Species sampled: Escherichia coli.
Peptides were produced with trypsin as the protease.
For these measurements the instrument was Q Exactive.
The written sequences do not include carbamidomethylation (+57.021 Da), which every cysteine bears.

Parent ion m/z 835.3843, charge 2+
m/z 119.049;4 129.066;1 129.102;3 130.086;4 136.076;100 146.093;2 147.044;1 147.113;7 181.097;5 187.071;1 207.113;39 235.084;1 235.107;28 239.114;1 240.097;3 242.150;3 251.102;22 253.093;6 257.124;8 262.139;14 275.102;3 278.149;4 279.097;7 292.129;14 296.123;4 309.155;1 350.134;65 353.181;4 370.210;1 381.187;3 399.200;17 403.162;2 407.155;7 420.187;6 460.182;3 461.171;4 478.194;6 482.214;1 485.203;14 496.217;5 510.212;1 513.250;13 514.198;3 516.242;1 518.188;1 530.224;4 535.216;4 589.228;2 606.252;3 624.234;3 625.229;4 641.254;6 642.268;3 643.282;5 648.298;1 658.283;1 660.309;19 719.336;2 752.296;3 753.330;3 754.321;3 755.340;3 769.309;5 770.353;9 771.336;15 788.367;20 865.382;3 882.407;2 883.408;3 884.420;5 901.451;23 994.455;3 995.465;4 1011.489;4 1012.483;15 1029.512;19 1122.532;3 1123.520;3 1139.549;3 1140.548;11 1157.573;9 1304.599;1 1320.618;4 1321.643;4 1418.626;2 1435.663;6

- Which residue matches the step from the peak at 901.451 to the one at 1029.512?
  The match is glutamine (Q): gap 128.061, residue mass 128.059.

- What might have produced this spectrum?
  YADYQQIQFNHDK (prob. 0.99)

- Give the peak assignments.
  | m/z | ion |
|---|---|
| 147.113 | y1 |
| 262.139 | y2 |
| 399.200 | y3 |
| 660.309 | y5 |
| 788.367 | y6 |
| 901.451 | y7 |
| 1029.512 | y8 |
| 1157.573 | y9 |
| 1320.618 | y10 |
| 1435.663 | y11 |
| 235.107 | b2 |
| 350.134 | b3 |
| 641.254 | b5 |
| 769.309 | b6 |
| 882.407 | b7 |
| 129.102 | y1-H2O |
| 130.086 | y1-NH3 |
| 381.187 | y3-H2O |
| 496.217 | y4-NH3 |
| 643.282 | y5-NH3 |
| 770.353 | y6-H2O |
| 771.336 | y6-NH3 |
| 884.420 | y7-NH3 |
| 1011.489 | y8-H2O |
| 1012.483 | y8-NH3 |
| 1139.549 | y9-H2O |
| 1140.548 | y9-NH3 |
| 1418.626 | y11-NH3 |
| 624.234 | b5-NH3 |
| 752.296 | b6-NH3 |
| 865.382 | b7-NH3 |
| 753.330 | b12-H2O++ |
| 207.113 | a2 |
| 187.071 | internal-AD |
| 242.150 | internal-QI |
| 251.102 | internal-DY-CO |
| 253.093 | internal-HD |
| 257.124 | internal-QQ |
| 279.097 | internal-DY |
| 292.129 | internal-YQ |
| 370.210 | internal-QQI |
| 407.155 | internal-DYQ |
| 420.187 | internal-YQQ |
| 478.194 | internal-ADYQ |
| 535.216 | internal-DYQQ |
| 136.076 | immonium Y |

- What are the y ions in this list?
  y1, y2, y3, y5, y6, y7, y8, y9, y10 and y11.

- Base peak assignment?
  The signal at m/z 136.076 is annotated immonium Y: the immonium ion of tyrosine.

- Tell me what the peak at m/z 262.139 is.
  The ion at m/z 262.139 is y2, corresponding to the last 2 residues (DK), charge 1+.